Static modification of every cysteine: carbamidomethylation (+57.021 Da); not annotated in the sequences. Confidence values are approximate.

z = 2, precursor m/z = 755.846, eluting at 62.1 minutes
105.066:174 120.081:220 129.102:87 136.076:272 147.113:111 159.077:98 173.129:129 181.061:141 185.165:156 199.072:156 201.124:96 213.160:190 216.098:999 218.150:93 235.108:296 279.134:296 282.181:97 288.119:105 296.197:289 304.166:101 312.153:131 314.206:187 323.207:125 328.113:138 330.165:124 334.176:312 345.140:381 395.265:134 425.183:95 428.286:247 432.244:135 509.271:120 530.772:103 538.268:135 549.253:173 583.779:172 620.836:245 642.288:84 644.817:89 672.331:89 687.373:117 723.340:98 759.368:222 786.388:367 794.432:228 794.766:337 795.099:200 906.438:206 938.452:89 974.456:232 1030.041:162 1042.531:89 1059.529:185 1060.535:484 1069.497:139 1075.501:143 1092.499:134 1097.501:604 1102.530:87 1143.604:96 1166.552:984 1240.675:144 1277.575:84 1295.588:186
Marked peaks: 120.081: Imm-F | 129.102: y1-H2O | 136.076: Imm-Y | 147.113: y1 | 199.072: b2-NH3 | 216.098: b2 | 328.113: b3-NH3 | 345.140: b3 | 509.271: y5 | 583.779: y10^2+ | 672.331: y6 | 759.368: y7 | 906.438: y8 | 1069.497: y9 | 1166.552: y10 | 1277.575: y11-H2O | 1295.588: y11
Suggested sequence: SQEPYFSYSGAFK - firm
Modifications: none; Formula: C71H95N15O22; Calculated mass: 1509.6776 Da; Intensity explained: 35%; Cleavages seen: 8 of 12; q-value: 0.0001; Protein: Lactotransferrin (LTF, P02788); Taxon: Homo sapiens; Peptide ends: one end was not made by the enzyme; Residues the ladder does not order: S1-Q2, S9-F12

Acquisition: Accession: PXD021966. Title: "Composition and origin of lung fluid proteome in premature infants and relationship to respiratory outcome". Sample source (organism): Homo sapiens. Conditions of this sample: material: tracheal aspirate; clinical group: intubated premature infant with lung injury. Enzymatic digestion was performed using trypsin. Instrument: Q Exactive (fragmentation by HCD).